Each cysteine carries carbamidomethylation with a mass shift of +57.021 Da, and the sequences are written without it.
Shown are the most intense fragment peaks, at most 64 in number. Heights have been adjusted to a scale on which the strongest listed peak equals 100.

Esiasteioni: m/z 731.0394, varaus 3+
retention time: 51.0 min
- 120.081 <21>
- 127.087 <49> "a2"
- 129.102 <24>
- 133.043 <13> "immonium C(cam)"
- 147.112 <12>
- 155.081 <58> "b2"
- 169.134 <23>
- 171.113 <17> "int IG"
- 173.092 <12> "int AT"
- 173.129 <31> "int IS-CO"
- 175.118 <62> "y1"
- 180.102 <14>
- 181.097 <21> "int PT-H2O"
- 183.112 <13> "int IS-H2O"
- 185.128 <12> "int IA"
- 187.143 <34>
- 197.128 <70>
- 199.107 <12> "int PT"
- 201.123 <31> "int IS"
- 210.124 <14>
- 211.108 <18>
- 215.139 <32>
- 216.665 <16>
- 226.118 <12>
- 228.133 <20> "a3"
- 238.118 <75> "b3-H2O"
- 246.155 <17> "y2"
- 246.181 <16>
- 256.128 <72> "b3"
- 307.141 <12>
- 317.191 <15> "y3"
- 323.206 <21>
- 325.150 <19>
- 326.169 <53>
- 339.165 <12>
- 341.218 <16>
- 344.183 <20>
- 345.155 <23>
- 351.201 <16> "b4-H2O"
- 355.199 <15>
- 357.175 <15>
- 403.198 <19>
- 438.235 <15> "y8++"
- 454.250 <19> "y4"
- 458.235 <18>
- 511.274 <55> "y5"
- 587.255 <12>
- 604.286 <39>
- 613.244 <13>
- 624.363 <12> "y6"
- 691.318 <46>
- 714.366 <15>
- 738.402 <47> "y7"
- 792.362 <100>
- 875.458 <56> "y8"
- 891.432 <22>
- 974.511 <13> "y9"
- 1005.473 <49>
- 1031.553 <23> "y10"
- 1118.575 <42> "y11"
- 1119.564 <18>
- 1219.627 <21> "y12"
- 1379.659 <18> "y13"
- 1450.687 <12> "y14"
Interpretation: GPTISIATACTSGVHNIGHAAR (0.99)
Precursor mass error: -0.0 ppm
Intensity explained: 50%
Protein's organism: Proteus mirabilis
Residues the ladder does not order: G1-P2, I4-T8
Another precursor seems to contribute: LTEINVTSPTCAR (2+), giving b2 215.139, b3 344.183, y5 604.286, y6 691.318, y7 792.362, y8 891.432, y9 1005.473

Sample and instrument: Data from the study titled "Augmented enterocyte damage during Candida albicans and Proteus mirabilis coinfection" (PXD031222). Species in the dataset: Candida albicans and Proteus mirabilis HI4320. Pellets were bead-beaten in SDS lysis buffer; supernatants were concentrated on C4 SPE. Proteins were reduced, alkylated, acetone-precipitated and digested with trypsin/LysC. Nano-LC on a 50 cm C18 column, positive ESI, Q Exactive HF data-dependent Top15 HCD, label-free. Conditions of this sample: strain: HI4320; medium: KBM cell culture medium; treatment: none (unconditioned medium); time: 5 h. Peptides were generated by digestion with trypsin. Acquired on Q Exactive HF.